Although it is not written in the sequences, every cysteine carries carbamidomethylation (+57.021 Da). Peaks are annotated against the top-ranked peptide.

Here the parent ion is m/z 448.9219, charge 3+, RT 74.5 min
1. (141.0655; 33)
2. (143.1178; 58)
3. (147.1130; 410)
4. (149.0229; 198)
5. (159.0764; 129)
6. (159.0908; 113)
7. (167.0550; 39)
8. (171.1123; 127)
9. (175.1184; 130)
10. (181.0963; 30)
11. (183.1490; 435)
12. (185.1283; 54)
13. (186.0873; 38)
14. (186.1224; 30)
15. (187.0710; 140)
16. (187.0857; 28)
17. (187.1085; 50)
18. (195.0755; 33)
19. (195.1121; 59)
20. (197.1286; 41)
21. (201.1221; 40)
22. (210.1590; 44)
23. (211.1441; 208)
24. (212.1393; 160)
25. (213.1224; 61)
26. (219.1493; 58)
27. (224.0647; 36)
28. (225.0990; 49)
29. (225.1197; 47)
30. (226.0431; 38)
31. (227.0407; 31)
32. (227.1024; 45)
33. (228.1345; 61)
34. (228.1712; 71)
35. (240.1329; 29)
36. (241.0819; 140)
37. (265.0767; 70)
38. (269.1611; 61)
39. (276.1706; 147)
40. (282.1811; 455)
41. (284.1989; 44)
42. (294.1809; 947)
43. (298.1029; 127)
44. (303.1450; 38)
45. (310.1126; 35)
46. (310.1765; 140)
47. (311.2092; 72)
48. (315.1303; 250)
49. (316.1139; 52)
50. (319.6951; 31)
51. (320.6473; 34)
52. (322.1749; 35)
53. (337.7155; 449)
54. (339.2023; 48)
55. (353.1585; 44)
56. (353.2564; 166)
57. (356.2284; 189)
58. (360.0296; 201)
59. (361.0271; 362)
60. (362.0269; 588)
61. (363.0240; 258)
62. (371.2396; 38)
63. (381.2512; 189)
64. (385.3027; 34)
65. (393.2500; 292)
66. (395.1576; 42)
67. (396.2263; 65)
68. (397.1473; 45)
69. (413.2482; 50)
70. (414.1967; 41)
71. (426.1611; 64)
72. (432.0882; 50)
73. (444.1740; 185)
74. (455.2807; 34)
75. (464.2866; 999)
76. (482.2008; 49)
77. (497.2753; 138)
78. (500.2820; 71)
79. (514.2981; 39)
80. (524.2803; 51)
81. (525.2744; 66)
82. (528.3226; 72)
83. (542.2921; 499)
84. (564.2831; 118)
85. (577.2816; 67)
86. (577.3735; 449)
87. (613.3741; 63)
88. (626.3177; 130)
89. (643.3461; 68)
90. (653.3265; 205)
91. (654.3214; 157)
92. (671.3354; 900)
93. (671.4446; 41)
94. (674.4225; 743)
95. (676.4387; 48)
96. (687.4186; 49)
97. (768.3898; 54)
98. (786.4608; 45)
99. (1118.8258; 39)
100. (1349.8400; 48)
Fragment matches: y1 +K 147.11, y2 +F 294.18, y3 +V 393.25, y3++ 197.13, y4 +A 464.29, y5 +L 577.37, y6 +P 674.42, y6++ 337.72, b2 +KV 228.17, b3 +Q 356.23, b4 +G 413.25, b5 +E 542.29, b6 +E 671.34, b7 +P 768.39, y2-H2O 276.17, b2-H2O 210.16, b2-NH3 211.14, b3-NH3 339.20, b4-NH3 396.23, b5-H2O 524.28, b6-H2O 653.33, a5 514.30, internal AV-CO 143.12, internal GE-CO 159.08, internal AV 171.11, internal LA 185.13, internal QG 186.09, internal GE 187.07, internal EP 227.10, internal VQ 228.13, internal PLA 282.18, internal LAV 284.20, internal GEE-H2O 298.10, internal QGE 315.13, internal GEE 316.11, internal PLAV 381.25, internal VQGE 414.20, internal QGEE 444.17
Top candidate: KVQGEEPLAVFK, 0.99
Mods: none; Mass error: -0.8 ppm; Intensity explained: 61%; Bonds covered: 10 of 11; Protein: Small ribosomal subunit protein uS7 (rpsG, Q6MJ12); Precursor neutral mass: 1343.744 Da; Peptide ends: one end was not made by the enzyme

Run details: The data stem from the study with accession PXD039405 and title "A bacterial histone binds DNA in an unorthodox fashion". Sample conditions: organism: Bdellovibrio bacteriovorus; material: cells; extract: whole cell extract; method: Q Exactive, HCD, 120 min gradient. Proteolytic enzyme: trypsin. The method of fragmentation was HCD.